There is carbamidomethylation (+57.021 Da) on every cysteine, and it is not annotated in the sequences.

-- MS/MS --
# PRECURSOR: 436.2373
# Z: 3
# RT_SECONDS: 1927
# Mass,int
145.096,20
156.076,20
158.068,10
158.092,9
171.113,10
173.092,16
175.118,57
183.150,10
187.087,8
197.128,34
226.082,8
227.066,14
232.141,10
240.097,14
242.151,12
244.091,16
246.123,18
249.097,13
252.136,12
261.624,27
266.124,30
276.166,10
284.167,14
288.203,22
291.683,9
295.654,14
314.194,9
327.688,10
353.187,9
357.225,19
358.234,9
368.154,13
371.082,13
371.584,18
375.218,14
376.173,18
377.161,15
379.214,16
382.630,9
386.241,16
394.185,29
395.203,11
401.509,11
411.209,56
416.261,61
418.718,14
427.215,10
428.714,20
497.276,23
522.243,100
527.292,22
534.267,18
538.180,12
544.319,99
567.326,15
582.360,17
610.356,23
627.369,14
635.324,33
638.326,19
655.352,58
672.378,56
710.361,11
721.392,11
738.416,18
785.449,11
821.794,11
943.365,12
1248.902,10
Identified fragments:
y1 +R 175.118
y2 +L 288.203
y3 +Q 416.261
y4 +Q 544.319
y5 +Q 672.378
b2 +HQ 266.124
b3 +Q 394.185
b4 +Q 522.243
b4++ 261.624
b5 +L 635.324
y1-NH3 158.092
y4-NH3 527.292
y5-NH3 655.352
b2-NH3 249.097
b3-H2O 376.173
QL internal 242.151
Candidate: HQQQLQQQLR
Est. probability: 99%
Other possibilities: -
PTMs: none
Chemical formula: C54H91N21O17
Monoisotopic mass: 1305.6902 Da
Precursor mass error: -0.1 ppm
Share of listed intensity explained: 45%
Bond coverage: 8 of 9
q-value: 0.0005
Precursor neutral mass: 1305.690 Da
Order taken from the database: H1-Q2

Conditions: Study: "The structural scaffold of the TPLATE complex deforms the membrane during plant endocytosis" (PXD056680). This sample is of Arabidopsis thaliana origin. Digestion protease: trypsin.